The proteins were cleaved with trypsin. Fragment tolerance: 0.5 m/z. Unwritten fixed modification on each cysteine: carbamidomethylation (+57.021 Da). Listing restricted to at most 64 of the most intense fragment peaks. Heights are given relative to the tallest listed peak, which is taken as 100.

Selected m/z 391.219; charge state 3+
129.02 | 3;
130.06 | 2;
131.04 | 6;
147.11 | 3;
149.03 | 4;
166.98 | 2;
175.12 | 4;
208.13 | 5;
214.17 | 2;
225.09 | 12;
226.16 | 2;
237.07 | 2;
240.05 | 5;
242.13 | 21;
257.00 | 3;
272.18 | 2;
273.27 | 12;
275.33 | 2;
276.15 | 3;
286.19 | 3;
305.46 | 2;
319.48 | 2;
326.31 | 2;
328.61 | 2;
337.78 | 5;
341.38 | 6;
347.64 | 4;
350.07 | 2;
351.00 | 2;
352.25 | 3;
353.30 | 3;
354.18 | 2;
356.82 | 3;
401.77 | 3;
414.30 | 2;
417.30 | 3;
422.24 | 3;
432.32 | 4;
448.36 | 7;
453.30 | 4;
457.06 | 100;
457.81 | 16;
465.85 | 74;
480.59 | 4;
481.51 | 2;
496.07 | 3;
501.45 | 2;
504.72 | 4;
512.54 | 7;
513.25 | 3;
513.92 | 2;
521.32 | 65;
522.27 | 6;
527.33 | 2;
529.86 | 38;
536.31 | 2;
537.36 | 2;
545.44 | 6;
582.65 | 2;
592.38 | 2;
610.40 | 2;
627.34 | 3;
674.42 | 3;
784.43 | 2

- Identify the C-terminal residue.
  The residue is lysine (K).

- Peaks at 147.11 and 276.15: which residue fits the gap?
  Taking the difference yields 129.04, in agreement with glutamate (E), residue mass 129.04.

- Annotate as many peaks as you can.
  147.11 -> y1; 276.15 -> y2; 432.32 -> y3; 545.44 -> y4; 273.27 -> y4^2; 674.42 -> y5; 337.78 -> y5^2; 401.77 -> y6^2; 465.85 -> y7^2; 529.86 -> y8^2; 242.13 -> b2; 627.34 -> b5; 457.06 -> y7-18^2; 225.09 -> b2-17; 352.25 -> b3-18

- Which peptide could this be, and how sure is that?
  LQQQELREK
Certainty: 0.99
Other contenders: none in contention

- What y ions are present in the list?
  y1, y2, y3, y4, y5, y6, y7 and y8.